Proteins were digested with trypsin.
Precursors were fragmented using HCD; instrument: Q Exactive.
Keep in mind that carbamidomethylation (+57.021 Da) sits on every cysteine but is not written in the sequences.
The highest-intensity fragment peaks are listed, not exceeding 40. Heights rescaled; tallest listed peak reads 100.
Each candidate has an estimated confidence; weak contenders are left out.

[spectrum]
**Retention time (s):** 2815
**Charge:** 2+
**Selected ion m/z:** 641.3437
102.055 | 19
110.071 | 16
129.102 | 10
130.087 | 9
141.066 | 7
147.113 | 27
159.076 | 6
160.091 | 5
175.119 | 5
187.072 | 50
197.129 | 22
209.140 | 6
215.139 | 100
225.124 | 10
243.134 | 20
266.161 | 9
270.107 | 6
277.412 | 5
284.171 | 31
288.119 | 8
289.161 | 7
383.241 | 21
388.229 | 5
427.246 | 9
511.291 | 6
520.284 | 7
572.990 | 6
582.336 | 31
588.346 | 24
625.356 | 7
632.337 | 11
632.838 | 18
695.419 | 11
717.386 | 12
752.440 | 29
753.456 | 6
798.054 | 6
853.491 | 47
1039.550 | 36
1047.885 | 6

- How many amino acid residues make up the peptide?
  Its length is 12 residues.

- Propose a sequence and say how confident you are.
  EIGETGLAQVHK
Match probability: 0.99
Other contenders: none found

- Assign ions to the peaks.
  215.14 = a2 | 187.07 = internal-GE | 853.49 = y8 | 1039.55 = y10 | 284.17 = y2 | 582.34 = y5 | 752.44 = y7 | 147.11 = y1 | 383.24 = y3 | 243.13 = b2 | 102.06 = a1 | 110.07 = imm(H) | 632.34 = parent-H2O++ | 695.42 = y6 | 129.10 = y1-H2O | 225.12 = b2-H2O | 427.25 = y8++ | 266.16 = y2-H2O | 130.09 = y1-NH3 | 288.12 = internal-GET | 141.07 = internal-TG-H2O | 520.28 = y10++ | 511.29 = y4 | 270.11 = internal-GET-H2O | 159.08 = internal-TG

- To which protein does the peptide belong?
  Neurocan core protein (NCAN, H9FQA9), residues 707 to 718 (not unique: other genes encoding it, 1).

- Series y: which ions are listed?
  y1, y2, y3, y4, y5, y6, y7, y8 and y10.